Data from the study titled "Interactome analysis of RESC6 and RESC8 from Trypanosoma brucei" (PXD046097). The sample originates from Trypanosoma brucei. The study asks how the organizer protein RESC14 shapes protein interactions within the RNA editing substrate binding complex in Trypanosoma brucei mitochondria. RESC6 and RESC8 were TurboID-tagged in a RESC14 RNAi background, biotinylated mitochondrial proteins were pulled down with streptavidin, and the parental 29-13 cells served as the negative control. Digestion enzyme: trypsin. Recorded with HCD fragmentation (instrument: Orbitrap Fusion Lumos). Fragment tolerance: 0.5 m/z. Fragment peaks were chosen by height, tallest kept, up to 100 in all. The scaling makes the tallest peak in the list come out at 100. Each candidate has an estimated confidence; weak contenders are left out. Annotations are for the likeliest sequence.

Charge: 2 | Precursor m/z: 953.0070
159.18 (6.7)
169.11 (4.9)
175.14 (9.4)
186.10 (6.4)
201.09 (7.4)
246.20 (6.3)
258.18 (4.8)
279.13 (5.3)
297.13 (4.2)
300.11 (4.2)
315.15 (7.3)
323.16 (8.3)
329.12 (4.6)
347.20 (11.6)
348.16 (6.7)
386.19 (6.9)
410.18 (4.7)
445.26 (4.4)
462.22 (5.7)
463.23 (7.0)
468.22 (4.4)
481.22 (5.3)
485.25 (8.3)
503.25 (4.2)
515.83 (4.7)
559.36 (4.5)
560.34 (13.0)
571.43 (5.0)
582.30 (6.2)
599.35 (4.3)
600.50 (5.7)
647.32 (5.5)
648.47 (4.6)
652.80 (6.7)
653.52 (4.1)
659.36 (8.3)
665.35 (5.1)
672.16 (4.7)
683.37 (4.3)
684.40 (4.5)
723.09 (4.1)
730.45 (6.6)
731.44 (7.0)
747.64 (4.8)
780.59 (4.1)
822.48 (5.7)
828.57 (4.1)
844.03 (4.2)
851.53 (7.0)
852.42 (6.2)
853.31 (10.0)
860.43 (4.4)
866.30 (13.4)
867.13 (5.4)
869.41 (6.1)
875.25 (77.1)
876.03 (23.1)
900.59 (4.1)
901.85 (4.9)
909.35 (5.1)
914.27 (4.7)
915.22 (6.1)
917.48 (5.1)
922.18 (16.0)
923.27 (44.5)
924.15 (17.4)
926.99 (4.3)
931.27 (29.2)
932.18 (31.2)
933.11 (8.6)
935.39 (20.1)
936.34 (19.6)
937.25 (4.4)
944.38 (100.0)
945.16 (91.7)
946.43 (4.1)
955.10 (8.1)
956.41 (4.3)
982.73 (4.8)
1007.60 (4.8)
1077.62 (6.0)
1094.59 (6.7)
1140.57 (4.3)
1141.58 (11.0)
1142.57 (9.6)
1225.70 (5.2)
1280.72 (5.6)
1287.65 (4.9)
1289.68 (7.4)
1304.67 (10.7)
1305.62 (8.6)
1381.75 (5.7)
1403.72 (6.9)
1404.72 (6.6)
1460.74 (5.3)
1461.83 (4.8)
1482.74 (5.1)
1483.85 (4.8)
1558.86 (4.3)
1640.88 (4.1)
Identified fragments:
175.14 → y1
246.20 → y2
347.20 → y3
462.22 → y4
731.44 → y6
828.57 → y7
1304.67 → y11
1403.72 → y12
875.25 → y15++
730.45 → b6
1077.62 → b9
1558.86 → b13
329.12 → y3-H2O
445.26 → y4-NH3
1482.74 → y13-H2O
485.25 → b4-NH3
866.30 → b15++ or y15-H2O++
944.38 → parent-H2O++
1305.62 → y11 isotope
1404.72 → y12 isotope
Best match: RFTPVEEAFPLRDTAR
Probability: 99%
Calculated mass: 1903.9904 Da
Mass error: +4.7 ppm
Explained intensity: 31%
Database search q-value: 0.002
Order not fixed by the main ion series: F2-P4, E7-F9, L11-R12